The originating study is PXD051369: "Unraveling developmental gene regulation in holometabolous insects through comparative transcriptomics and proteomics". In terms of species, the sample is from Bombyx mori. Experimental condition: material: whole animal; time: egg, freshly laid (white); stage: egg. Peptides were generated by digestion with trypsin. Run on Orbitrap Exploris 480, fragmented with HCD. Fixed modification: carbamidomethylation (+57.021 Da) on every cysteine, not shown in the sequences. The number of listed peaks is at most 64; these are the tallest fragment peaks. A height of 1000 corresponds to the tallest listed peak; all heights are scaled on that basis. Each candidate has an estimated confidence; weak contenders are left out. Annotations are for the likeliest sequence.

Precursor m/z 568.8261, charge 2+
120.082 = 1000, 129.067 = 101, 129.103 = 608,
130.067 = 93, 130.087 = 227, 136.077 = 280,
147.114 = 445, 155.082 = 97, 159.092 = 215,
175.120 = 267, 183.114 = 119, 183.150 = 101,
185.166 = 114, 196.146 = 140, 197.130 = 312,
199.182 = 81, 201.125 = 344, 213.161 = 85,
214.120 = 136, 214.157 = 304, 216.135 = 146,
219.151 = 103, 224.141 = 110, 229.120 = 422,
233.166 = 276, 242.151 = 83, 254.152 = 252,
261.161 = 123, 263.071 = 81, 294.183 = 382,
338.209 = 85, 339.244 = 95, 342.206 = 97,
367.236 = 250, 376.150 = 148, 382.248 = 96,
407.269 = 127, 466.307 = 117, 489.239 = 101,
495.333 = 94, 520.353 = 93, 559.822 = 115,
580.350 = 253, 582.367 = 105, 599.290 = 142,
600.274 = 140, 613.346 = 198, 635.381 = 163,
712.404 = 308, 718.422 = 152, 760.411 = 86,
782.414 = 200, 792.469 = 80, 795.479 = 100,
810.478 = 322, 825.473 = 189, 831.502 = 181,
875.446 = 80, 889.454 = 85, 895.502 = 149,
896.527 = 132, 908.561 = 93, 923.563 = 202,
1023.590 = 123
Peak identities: [(147.11, "y1"), (294.18, "y2"), (407.27, "y3"), (520.35, "y4"), (635.38, "y5"), (782.41, "y6"), (895.50, "y7"), (242.15, "b2"), (129.10, "y1-18"), (130.09, "y1-17"), (718.42, "y6-64"), (831.50, "y7-64"), (224.14, "b2-18"), (338.21, "b3-17"), (599.29, "b5-18"), (600.27, "b5-17"), (214.16, "a2"), (559.82, "prec-18(2+)"), (342.21, "internal-DLL"), (489.24, "internal-LLM(+15.99)D"), (120.08, "F immonium")]
Best match: QLLM(+15.99)DLLFK (near certain)
Modifications: oxidation on M4
Elemental formula: C53H89N11O14S
Calculated mass: 1135.6311 Da
Mass error: +5.7 ppm
Share of listed intensity explained: 41%
Measured neutral mass: 1135.638 Da
Order not fixed by the main ion series: Q1-L2